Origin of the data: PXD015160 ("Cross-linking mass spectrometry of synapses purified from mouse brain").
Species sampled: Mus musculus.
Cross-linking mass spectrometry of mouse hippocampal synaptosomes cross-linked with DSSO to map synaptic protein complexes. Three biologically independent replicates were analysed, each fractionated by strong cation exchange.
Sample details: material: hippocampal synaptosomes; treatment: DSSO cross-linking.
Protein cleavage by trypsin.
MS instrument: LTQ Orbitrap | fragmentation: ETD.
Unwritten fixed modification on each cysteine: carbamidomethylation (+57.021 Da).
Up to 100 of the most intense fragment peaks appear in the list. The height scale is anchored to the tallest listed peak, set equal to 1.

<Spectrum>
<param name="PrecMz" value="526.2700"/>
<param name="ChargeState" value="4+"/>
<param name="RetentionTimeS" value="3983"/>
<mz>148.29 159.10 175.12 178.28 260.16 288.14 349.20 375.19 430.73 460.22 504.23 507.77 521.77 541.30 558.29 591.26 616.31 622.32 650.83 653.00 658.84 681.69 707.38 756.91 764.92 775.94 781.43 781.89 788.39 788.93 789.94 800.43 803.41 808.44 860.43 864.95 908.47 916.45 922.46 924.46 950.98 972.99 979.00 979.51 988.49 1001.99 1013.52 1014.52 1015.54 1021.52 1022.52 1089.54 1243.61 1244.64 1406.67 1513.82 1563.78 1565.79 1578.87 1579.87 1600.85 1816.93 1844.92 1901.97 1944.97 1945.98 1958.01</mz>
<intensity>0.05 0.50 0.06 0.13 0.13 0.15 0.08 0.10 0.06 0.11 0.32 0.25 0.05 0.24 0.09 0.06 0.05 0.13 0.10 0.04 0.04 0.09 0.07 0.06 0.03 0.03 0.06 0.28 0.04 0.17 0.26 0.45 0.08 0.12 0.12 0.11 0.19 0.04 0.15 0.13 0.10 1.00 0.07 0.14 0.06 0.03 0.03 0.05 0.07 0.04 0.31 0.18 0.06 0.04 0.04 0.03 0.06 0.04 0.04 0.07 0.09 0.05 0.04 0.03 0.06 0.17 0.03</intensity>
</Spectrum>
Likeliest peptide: ELDESVLGQTGPYRRPER [0.99]
Modified residues: none | Mass error: -2.1 ppm | Explained intensity: 70% | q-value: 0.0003 | Source protein: Mitochondrial import inner membrane translocase subunit TIM44 (Timm44, O35857) | Position in protein: 189-206 | Organism: Mus musculus | Neutral mass: 2101.051 Da
Fragment assignments:
- 159.10: z1
- 175.12: y1
- 260.16: c2
- 288.14: z2
- 349.20: z5^2
- 375.19: c3
- 430.73: z6^2
- 504.23: c4
- 507.77: z8^2
- 541.30: z4
- 558.29: z9^2
- 591.26: c5
- 622.32: z10^2
- 650.83: z11^2
- 653.00: z17^3
- 707.38: z12^2
- 756.91: z13^2
- 781.89: c14^2
- 800.43: z14^2
- 803.41: c7
- 860.43: c8
- 864.95: z15^2
- 908.47: c16^2
- 922.46: z16^2
- 972.99: c17^2
- 979.00: z17^2
- 979.51: z17^2 M+1
- 988.49: c9
- 1015.54: z8+H
- 1089.54: c10
- 1243.61: c12
- 1406.67: c13
- 1513.82: z13+H
- 1600.85: z14+H
- 1844.92: z16+H
- 1944.97: c17
- 1958.01: z17+H